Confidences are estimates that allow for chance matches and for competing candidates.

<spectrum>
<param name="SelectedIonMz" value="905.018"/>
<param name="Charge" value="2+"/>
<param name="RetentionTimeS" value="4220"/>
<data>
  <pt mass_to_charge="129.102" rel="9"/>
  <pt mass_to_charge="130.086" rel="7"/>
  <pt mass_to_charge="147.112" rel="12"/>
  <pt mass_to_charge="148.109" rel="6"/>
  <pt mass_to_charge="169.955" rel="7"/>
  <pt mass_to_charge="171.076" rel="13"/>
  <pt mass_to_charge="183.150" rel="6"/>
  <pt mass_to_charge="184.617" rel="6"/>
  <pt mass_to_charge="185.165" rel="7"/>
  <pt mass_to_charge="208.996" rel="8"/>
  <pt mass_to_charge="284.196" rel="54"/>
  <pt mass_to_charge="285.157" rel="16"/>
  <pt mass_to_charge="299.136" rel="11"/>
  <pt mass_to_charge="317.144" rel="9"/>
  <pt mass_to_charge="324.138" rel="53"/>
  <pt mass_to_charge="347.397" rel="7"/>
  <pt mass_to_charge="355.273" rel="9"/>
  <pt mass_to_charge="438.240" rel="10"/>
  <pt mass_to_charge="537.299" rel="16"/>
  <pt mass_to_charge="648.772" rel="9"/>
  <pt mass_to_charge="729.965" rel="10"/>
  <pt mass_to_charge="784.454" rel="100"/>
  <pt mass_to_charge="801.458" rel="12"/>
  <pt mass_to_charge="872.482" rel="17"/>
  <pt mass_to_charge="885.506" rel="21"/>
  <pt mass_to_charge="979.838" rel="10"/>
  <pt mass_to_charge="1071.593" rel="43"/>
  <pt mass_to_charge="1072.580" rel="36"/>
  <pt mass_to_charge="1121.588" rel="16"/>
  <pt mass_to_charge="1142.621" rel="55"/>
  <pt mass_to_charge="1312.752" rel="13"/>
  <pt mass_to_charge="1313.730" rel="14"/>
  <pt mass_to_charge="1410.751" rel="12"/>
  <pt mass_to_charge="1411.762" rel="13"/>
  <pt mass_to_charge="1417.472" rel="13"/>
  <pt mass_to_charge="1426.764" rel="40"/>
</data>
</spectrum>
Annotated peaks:
| m/z | ion |
|---|---|
| 147.112 | y1 +K |
| 784.454 | y8 |
| 885.506 | y9 +T |
| 1071.593 | y10 +W |
| 1142.621 | y11 +A |
| 1426.764 | y14 +NGL |
| 284.196 | b3 +IGI |
| 129.102 | y1-H2O |
| 130.086 | y1-NH3 |
| 537.299 | b6-NH3 |
| 285.157 | internal-NGL |
ID: IGIVNGLAWTPVGGDVLK [strong]
Mods: none | Cleavages seen: 7 of 17 | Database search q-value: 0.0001 | Organism: Helicobacter pylori | Measured neutral mass: 1808.021 Da

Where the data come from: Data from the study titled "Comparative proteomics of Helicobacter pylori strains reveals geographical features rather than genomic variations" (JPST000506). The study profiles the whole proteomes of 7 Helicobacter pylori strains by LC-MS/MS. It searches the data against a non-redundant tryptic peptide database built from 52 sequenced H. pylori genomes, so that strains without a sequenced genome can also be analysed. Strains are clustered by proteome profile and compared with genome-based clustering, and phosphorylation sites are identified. Conditions of this sample: organism: Helicobacter pylori. The protein sample was treated with trypsin for digestion.